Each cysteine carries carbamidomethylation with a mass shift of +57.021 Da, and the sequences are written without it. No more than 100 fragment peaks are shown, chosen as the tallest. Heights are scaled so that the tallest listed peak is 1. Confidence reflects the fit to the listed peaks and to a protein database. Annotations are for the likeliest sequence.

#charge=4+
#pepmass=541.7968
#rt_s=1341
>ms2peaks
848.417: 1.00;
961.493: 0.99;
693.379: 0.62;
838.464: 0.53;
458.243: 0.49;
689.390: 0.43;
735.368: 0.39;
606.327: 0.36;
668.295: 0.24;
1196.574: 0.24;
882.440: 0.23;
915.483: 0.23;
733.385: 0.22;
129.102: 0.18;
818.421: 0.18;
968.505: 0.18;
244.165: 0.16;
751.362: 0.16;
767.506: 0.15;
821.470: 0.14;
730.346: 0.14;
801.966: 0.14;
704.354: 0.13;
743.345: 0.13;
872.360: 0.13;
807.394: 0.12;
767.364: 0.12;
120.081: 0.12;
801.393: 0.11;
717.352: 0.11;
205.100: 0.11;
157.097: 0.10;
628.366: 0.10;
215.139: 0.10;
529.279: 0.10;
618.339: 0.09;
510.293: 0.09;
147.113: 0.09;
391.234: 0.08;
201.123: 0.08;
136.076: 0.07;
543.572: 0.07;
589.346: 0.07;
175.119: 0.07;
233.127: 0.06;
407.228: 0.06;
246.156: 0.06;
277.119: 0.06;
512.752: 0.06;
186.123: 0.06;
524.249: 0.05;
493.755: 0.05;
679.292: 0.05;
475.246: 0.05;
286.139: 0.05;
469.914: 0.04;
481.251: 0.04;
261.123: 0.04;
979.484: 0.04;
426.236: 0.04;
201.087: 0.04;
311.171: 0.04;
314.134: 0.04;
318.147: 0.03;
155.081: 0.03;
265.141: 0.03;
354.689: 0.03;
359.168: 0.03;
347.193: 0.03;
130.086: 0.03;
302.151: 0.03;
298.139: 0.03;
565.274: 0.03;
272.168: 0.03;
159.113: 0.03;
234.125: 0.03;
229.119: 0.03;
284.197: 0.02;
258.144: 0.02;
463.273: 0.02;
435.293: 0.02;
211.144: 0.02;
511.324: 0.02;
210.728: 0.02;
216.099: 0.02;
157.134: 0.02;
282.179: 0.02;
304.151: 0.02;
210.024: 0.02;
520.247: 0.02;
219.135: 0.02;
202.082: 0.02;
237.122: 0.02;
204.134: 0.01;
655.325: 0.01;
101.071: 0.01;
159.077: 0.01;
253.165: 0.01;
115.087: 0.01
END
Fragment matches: {"175.119": "y1 +R", "693.379": "y7", "347.193": "y7^2", "821.470": "y8 +K", "589.346": "y11^2 +LDK", "689.390": "y13^2 +TV", "801.966": "y15^2 +PQ", "202.082": "b2 +NS", "101.071": "imm. Q", "120.081": "imm. F"}
First choice: NSVNFPQTVLDKKPGHIGGR (90%)
Elemental formula: C95H154N30O28; Calculated monoisotopic mass: 2163.1549 Da; Matched intensity: 14%; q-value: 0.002; Source protein: Phosphoglycerate dehydrogenase (CHLRE_07g344400v5, A0A2K3DKV5); Position in protein: 397-416; Species: Chlamydomonas reinhardtii; Order not shown by the fragments: N1-S2, V3-F5, P6-Q7, T8-V9, L10-K12, P14-G19

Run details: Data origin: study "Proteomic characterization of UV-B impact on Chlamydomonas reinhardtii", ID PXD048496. Sample organism: Chlamydomonas reinhardtii. Conditions of this sample: material: cells, membrane-enriched pellet; treatment: UV-B; time: 16 h; medium: High Salt Medium. Protease for the digest: trypsin. Data were collected on Q Exactive HF.